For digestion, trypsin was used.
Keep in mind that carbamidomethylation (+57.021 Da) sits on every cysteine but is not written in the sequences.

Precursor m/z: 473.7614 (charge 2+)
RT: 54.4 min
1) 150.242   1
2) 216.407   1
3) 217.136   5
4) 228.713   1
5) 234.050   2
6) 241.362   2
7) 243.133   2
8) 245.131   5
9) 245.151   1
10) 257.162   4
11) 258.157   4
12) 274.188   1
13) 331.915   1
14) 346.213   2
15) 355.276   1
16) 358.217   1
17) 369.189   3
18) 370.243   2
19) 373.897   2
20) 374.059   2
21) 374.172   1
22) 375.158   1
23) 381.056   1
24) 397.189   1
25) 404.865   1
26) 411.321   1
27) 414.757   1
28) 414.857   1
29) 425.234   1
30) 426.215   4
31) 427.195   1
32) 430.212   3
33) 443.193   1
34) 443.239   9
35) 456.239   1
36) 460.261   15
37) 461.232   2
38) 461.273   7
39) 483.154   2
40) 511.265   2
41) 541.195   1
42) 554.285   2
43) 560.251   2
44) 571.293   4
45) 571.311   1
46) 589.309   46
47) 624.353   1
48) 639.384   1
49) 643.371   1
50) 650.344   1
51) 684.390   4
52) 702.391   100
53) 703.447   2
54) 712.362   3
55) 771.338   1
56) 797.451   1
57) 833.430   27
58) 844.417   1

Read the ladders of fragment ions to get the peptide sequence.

Precursor m/z = 473.7614, charge = 2+, neutral mass = 945.508 Da.

We read the y series from the C-terminus, starting from water plus a proton (19.018):
y2 274.188: +255.170 = possibly R + V (order not shown)
y3 460.261: +186.073 = W
y4 589.309: +129.048 = E
y5 702.391: +113.082 = L/I
y6 833.430: +131.039 = M
The whole peptide (MH+) lies 113.09 above the last y ion, matching L/I

b ions in order from the N-terminus, measured from a proton (1.007):
b2 245.131: +244.124 = possibly F + P, or L/I + M (order not shown)
b3 358.217: +113.086 = L/I

So far the sequence reads LMLEW[gap 255.170], with masses in place of the unread parts. L stands for leucine or isoleucine, which have the same mass.

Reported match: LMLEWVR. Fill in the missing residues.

- VR: calculated 255.170, observed 255.170
Calculated mass 945.511 Da; observed 945.508 Da.

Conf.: 0.99
Fragment ions: [(217.14, "a(2)"), (243.13, "int LE"), (245.13, "b(2)"), (257.16, "y(2)-NH3"), (274.19, "y(2)"), (358.22, "b(3)"), (374.17, "int MLE"), (443.24, "y(3)-NH3"), (460.26, "y(3)"), (560.25, "int MLEW"), (571.29, "y(4)-H2O"), (589.31, "y(4)"), (684.39, "y(5)-H2O"), (702.39, "y(5)"), (833.43, "y(6)")]